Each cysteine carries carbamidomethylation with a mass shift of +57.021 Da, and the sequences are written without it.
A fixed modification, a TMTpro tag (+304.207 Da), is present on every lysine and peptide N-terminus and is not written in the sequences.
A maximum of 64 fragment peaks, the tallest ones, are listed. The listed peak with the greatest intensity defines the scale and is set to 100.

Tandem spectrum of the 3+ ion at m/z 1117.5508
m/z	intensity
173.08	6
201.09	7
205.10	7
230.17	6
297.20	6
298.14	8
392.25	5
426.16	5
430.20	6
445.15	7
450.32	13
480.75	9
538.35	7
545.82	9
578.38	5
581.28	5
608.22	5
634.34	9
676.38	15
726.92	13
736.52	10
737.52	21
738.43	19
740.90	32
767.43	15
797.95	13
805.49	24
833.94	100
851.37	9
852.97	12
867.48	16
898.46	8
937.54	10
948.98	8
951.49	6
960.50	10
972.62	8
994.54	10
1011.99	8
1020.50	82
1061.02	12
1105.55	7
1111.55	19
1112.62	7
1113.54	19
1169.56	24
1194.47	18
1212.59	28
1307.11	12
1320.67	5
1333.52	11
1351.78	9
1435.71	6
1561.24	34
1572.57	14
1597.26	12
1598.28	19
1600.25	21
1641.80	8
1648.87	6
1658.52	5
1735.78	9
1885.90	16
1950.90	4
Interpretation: KVEEEQEADEEDVSEEEAESK
ID confidence: 0.99
PTMs: only the fixed ones
Precursor mass error: -1.5 ppm
Intensity explained: 52%
Cleavages seen: 11 of 20
Protein: Thioredoxin-related transmembrane protein 1 (TMX1, Q9H3N1)
Residues: 234-254
Neutral mass: 3349.631 Da
Order not shown by the fragments: V2-Q6, A8-D9, E11-D12, A18-E19, S20-K21
Annotation: 201.09 -> int(EA), 445.15 -> int(EADE), 538.35 -> y2, 676.38 -> b6^2, 737.52 -> b1, 738.43 -> y4, 740.90 -> b7^2, 767.43 -> b8-H2O^2, 833.94 -> b9^2, 867.48 -> y5, 898.46 -> b10^2, 1011.99 -> b12-NH3^2, 1020.50 -> b12^2, 1061.02 -> b13-H2O^2, 1111.55 -> prec-H2O^3, 1113.54 -> b14^2, 1169.56 -> b15-NH3^2, 1212.59 -> y8, 1307.11 -> b17^2, 1351.78 -> b6, 1648.87 -> b9-H2O

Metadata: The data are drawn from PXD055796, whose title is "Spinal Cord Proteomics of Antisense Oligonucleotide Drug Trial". The sample comes from Homo sapiens. Experimental condition: run type: fraction series; material: spinal cord tissue; extract: high-pH reversed-phase peptide fraction; fraction: 23. Digested with trypsin. Mass spectrometer: Orbitrap Astral. Fragmentation method: HCD.